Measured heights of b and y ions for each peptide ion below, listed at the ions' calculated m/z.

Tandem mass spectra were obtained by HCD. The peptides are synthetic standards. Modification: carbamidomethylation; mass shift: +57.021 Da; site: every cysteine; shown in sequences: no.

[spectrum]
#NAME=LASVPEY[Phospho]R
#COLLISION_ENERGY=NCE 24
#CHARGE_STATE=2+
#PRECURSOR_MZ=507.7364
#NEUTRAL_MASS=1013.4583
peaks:
185.128,15 b2;
272.160,12 b3;
322.626,19 y4²⁺;
371.229,5 b4;
372.160,2 y5²⁺;
415.676,2 y6²⁺;
418.149,3 y2;
451.194,1 y7²⁺;
547.191,1 y3;
644.244,100 y4;
743.312,7 y5;
830.344,32 y6;
901.382,5 y7

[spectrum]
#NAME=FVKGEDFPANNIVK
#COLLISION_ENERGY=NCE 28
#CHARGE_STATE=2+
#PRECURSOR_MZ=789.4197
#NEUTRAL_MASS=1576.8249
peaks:
147.113,9 y1;
246.181,12 y2;
247.144,7 b2;
359.265,2 y3;
375.239,3 b3;
432.261,5 b4;
473.308,3 y4;
553.269,2 b10²⁺;
561.303,7 b5;
587.351,2 y5;
610.291,9 b11²⁺;
666.351,100 y12²⁺;
676.330,12 b6;
715.886,9 y13²⁺;
755.441,29 y7;
823.398,9 b7;
902.509,17 y8;
1017.536,10 y9;
1146.579,5 y10;
1203.600,34 y11;
1219.574,3 b11;
1331.695,10 y12;
1332.658,7 b12;
1431.727,2 b13

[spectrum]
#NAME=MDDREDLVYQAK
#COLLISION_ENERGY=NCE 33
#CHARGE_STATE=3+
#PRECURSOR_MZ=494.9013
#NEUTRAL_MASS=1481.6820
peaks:
147.113,27 y1;
218.150,52 y2;
247.075,7 b2;
255.140,4 y4²⁺;
304.674,3 y5²⁺;
346.208,17 y3;
381.640,12 b6²⁺;
509.272,88 y4;
518.203,2 b4;
561.301,13 y9²⁺;
608.340,33 y5;
618.815,41 y10²⁺;
647.245,2 b5;
676.328,100 y11²⁺;
721.424,8 y6;
762.272,65 b6;
836.451,2 y7;
875.356,36 b7;
965.494,1 y8;
974.425,6 b8

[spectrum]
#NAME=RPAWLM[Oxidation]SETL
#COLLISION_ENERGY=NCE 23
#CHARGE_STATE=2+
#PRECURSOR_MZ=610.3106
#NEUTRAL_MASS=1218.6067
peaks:
132.102,13 y1;
233.150,73 y2;
254.161,6 b2;
325.198,6 b3;
362.192,3 y3;
386.202,9 b6²⁺;
429.718,8 b7²⁺;
449.224,5 y4;
494.239,33 b8²⁺;
511.278,16 b4;
544.763,100 b9²⁺;
596.260,6 y5;
624.362,19 b5;
709.344,6 y6;
771.397,40 b6;
858.429,13 b7;
895.423,3 y7;
987.472,92 b8;
1088.519,31 b9

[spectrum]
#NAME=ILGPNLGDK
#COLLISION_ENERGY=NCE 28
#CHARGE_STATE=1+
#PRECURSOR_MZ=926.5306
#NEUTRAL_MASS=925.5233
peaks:
319.161,6 y3;
432.245,15 y4;
495.293,16 b5;
546.288,3 y5;
608.377,13 b6;
643.341,32 y6;
665.398,3 b7;
700.362,100 y7;
780.425,13 b8;
813.446,25 y8

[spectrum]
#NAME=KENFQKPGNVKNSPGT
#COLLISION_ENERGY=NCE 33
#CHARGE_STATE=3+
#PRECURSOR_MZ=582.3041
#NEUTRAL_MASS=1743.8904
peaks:
120.066,22 y1;
258.145,17 b2;
274.140,100 y3;
361.172,17 y4;
372.188,11 b3;
436.735,11 b7²⁺;
485.751,61 y10²⁺;
519.256,22 b4;
522.267,11 b9²⁺;
549.799,56 y11²⁺;
603.310,50 y6;
613.828,17 y12²⁺;
635.849,11 b11²⁺;
647.315,39 b5;
687.362,22 y13²⁺;
692.870,6 b12²⁺;
702.378,17 y7;
736.386,56 b13²⁺;
744.384,72 y14²⁺;
775.410,39 b6;
808.905,61 y15²⁺;
813.423,17 b15²⁺;
816.421,11 y8;
873.442,17 y9;
970.495,61 y10;
1098.590,22 y11

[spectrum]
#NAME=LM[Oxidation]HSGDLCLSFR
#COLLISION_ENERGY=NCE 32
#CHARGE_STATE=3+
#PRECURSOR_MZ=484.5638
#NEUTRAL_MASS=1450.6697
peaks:
175.119,27 y1;
261.655,2 y4²⁺;
322.187,12 y2;
329.137,14 b6²⁺;
341.671,4 y5²⁺;
385.679,6 b7²⁺;
398.186,3 b3;
409.219,95 y3;
465.694,1 b8²⁺;
522.303,100 y4;
542.239,2 b5;
596.282,2 y10²⁺;
657.266,46 b6;
682.334,44 y5;
770.350,24 b7;
795.418,3 y6;
930.381,8 b8;
1054.499,1 y9

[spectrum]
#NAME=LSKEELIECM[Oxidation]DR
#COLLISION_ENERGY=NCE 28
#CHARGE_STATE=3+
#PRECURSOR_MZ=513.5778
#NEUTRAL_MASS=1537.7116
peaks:
175.119,6 y1;
201.123,3 b2;
290.146,8 y2;
299.110,9 y4²⁺;
329.218,2 b3;
350.697,8 b6²⁺;
363.631,8 y5²⁺;
407.239,3 b7²⁺;
420.173,8 y6²⁺;
437.181,12 y3;
458.261,4 b4;
471.761,2 b8²⁺;
587.304,21 b5;
597.212,54 y4;
669.805,8 y10²⁺;
700.388,90 b6;
713.321,27 y11²⁺;
726.255,100 y5;
813.472,13 b7;
839.339,12 y6;
942.514,2 b8;
952.423,1 y7;
1210.508,1 y9

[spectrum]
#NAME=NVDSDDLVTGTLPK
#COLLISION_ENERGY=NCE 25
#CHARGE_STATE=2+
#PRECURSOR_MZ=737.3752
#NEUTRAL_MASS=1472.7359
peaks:
147.113,1 y1;
214.119,41 b2;
244.166,21 y2;
329.146,9 b3;
357.250,7 y3;
416.178,3 b4;
458.297,2 y4;
515.319,11 y5;
531.205,2 b5;
616.366,28 y6;
646.231,3 b6;
680.354,2 y13²⁺;
715.435,20 y7;
759.316,5 b7;
828.519,9 y8;
858.384,4 b8;
943.546,11 y9;
959.432,2 b9;
1058.573,12 y10;
1117.501,1 b11;
1145.605,26 y11;
1230.585,1 b12;
1260.632,100 y12

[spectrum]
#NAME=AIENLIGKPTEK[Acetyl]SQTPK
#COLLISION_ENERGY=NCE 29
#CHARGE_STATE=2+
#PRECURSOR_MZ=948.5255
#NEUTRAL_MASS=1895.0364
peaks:
147.113,3 y1;
185.128,18 b2;
244.166,48 y2;
314.171,9 b3;
345.213,13 y3;
428.214,39 b4;
473.272,2 y4;
529.280,3 y9²⁺;
541.298,69 b5;
560.304,8 y5;
654.382,12 b6;
678.380,5 y12²⁺;
711.404,3 b7;
730.409,10 y6;
734.922,2 y13²⁺;
791.944,11 y14²⁺;
826.946,2 b15²⁺;
839.499,2 b8;
856.465,12 y15²⁺;
859.452,2 y7;
960.500,2 y8;
1057.552,100 y9;
1185.647,10 y10;
1242.669,73 y11;
1355.753,24 y12;
1468.837,2 y13;
1652.885,5 b15

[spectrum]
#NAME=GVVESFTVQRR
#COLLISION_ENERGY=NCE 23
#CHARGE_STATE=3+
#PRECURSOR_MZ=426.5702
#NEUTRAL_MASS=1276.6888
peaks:
157.097,7 b2;
256.166,2 b3;
403.735,1 y6²⁺;
447.251,17 y7²⁺;
511.773,39 y8²⁺;
561.307,100 y9²⁺